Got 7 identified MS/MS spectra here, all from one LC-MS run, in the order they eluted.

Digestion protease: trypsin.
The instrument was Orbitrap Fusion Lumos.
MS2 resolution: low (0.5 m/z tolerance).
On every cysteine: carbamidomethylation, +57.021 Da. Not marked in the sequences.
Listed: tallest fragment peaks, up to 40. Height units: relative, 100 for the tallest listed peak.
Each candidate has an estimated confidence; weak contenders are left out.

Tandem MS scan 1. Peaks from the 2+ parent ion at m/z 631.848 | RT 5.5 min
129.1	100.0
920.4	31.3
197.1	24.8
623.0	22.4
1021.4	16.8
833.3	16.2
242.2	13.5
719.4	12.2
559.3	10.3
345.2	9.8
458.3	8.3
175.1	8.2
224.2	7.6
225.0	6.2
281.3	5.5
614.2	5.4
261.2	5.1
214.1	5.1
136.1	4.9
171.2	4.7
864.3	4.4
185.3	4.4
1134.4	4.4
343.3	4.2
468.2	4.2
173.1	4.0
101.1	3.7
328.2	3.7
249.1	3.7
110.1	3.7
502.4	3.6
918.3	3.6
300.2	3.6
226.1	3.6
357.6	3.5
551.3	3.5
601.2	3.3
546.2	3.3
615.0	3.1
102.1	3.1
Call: KITSNCTIGLR (confidence 99%)
Theoretical neutral mass: 1261.6813 Da | Precursor neutral mass: 1261.681 Da
Fragment ions: a1 at 101.1 | y1 at 175.1 | a2 at 214.1 | b2-H2O at 224.2 | b2 at 242.2 | y3-NH3 at 328.2 | b3 at 343.3 | y3 at 345.2 | y4 at 458.3 | y5 at 559.3 | prec-H2O^2 at 623.0 | y6 at 719.4 | y7 at 833.3 | y8 at 920.4 | y9 at 1021.4 | y10 at 1134.4

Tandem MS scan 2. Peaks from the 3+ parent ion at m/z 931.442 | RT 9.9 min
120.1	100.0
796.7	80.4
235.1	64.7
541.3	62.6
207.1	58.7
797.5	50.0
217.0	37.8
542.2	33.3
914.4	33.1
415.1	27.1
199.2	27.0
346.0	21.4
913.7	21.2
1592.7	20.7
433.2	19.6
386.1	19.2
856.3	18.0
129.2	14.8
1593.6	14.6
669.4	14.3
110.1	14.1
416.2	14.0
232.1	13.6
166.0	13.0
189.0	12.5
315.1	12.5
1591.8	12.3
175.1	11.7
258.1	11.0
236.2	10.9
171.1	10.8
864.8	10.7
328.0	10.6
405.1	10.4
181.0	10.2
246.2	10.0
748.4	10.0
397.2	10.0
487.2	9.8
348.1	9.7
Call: ESFSANMSLPHPCQTESGYKPLVGR (confidence 90%)
Theoretical neutral mass: 2791.3058 Da | Precursor neutral mass: 2791.304 Da
Fragment ions: immonium H at 110.1 | immonium F at 120.1 | y3^2 at 166.0 | y1 at 175.1 | a2 at 189.0 | b2-H2O at 199.2 | b2 at 217.0 | y2 at 232.1 | b3-H2O at 346.0 | b4-H2O at 433.2 | y5 at 541.3 | y6 at 669.4 | y13^2 at 748.4 | y14^2 at 796.7 | y15-H2O^2 or y15-NH3^2 at 856.3 | y15^2 at 864.8 | y16^2 at 913.7 | y14 at 1591.8

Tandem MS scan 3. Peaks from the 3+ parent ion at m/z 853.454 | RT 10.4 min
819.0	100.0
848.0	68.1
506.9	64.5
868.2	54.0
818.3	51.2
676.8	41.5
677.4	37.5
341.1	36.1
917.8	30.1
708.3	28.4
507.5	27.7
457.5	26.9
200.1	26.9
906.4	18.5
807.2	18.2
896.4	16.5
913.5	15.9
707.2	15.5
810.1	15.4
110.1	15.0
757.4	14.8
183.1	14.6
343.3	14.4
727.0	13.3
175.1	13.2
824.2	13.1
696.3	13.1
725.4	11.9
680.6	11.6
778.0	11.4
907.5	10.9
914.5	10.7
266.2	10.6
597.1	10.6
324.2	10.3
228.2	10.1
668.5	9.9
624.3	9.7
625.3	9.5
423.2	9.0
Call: QVASDSHVVPSVPQDVPAFVRPAR (confidence 90%)
Theoretical neutral mass: 2557.3401 Da | Precursor neutral mass: 2557.340 Da
Fragment ions: immonium H at 110.1 | y1 at 175.1 | a2 at 200.1 | b2 or y2-H2O at 228.2 | y3 at 343.3 | y8^2 at 457.5 | y9^2 at 506.9 | y12^2 at 676.8 | b7-H2O or b14-H2O^2 at 707.2 | b7-NH3 at 708.3 | b7 at 725.4 | y22^3 at 778.0 | y15^2 at 818.3 | b8 at 824.2 | y16^2 at 868.2 | y8-NH3 at 896.4 | b9-NH3 at 906.4 | y8 at 913.5 | y8 isotope at 914.5 | y17^2 at 917.8

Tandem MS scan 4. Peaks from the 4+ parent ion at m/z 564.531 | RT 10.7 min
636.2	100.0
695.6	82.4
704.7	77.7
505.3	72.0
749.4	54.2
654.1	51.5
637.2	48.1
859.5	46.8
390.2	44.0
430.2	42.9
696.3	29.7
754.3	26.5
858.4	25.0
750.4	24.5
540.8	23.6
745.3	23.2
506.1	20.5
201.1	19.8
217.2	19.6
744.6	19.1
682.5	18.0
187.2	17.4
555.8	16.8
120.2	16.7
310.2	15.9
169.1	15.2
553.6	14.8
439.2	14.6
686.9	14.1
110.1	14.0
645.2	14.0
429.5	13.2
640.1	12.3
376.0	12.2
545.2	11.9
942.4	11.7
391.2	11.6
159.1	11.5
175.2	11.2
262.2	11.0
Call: WDHLQRPFPETVLMDQSR (confidence 99%)
Theoretical neutral mass: 2254.0953 Da | Precursor neutral mass: 2254.095 Da
Fragment ions: immonium H at 110.1 | immonium F at 120.2 | immonium W at 159.1 | y1 at 175.2 | y2 at 262.2 | y3 at 390.2 | y3 isotope at 391.2 | b3 at 439.2 | y4 at 505.3 | y4 isotope at 506.1 | b8^2 or b13^3 at 540.8 | y5 at 636.2 | y5 isotope at 637.2 | b10^2 at 654.1 | b11-H2O^2 at 695.6 | b11^2 at 704.7 | y6 at 749.4 | y6 isotope at 750.4 | b12^2 at 754.3

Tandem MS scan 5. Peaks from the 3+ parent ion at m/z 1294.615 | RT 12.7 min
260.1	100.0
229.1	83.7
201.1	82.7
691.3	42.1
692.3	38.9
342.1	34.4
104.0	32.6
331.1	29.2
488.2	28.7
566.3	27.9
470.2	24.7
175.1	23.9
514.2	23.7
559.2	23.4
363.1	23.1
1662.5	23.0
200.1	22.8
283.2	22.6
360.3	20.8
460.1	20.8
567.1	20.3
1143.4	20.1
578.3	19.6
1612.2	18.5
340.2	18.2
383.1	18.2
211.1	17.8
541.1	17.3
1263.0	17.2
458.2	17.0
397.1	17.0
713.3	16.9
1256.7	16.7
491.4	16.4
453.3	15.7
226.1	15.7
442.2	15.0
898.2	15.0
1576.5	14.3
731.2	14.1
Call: EVMQATATSGFASGMEDKHSSDASSLLPQNILSQTSR (confidence 90%)
Theoretical neutral mass: 3880.8207 Da | Precursor neutral mass: 3880.823 Da
Fragment ions: immonium M at 104.0 | y1 at 175.1 | a2 at 201.1 | b2-H2O at 211.1 | b2 at 229.1 | b3-H2O at 342.1 | b3 at 360.3 | y3 at 363.1 | b4-H2O at 470.2 | b4 at 488.2 | y4 at 491.4 | b5-H2O at 541.1 | b5 at 559.2 | y5 at 578.3 | y6 at 691.3 | b7-H2O at 713.3 | b7 at 731.2 | y10 at 1143.4 | y11 at 1256.7 | y30^2 at 1576.5 | y31^2 at 1612.2 | y32^2 at 1662.5

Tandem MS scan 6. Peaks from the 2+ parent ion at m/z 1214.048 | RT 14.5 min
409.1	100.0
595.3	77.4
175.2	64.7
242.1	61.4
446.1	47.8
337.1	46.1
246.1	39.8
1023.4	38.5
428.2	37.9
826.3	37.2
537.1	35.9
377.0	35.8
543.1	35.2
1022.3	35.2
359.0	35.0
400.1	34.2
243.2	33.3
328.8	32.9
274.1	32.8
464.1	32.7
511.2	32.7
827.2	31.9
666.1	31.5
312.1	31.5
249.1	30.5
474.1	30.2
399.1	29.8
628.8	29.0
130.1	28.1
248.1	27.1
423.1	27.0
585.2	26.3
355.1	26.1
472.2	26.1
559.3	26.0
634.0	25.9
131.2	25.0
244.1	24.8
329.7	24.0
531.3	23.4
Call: LQSCSECILAQDPVCAWSFR (confidence 90%)
Theoretical neutral mass: 2426.0817 Da | Precursor neutral mass: 2426.081 Da
Fragment ions: y1 at 175.2 | b2 at 242.1 | b3-NH3 at 312.1 | y3 at 409.1 | b4-NH3 at 472.2 | b5-NH3 at 559.3 | y4 at 595.3 | y5 at 666.1 | y6 at 826.3 | y8 at 1022.3

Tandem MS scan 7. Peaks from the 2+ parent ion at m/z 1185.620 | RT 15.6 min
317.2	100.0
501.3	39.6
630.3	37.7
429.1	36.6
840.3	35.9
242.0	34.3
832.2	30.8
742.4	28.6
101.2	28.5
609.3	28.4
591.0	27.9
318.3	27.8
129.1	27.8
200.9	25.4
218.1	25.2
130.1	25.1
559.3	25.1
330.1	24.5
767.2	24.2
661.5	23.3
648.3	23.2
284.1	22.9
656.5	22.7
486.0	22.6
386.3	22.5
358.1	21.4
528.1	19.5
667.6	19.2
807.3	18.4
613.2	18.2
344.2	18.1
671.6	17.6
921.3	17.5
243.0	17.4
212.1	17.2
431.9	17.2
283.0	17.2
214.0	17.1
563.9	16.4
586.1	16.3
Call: GMQLEDLKQQLQQAEEALVAK (confidence 90%)
Theoretical neutral mass: 2369.2261 Da | Precursor neutral mass: 2369.225 Da
Fragment ions: y1-H2O at 129.1 | y2 at 218.1 | y3 at 317.2 | y5 at 501.3 | b5 at 559.3 | y6 at 630.3 | y7-NH3 at 742.4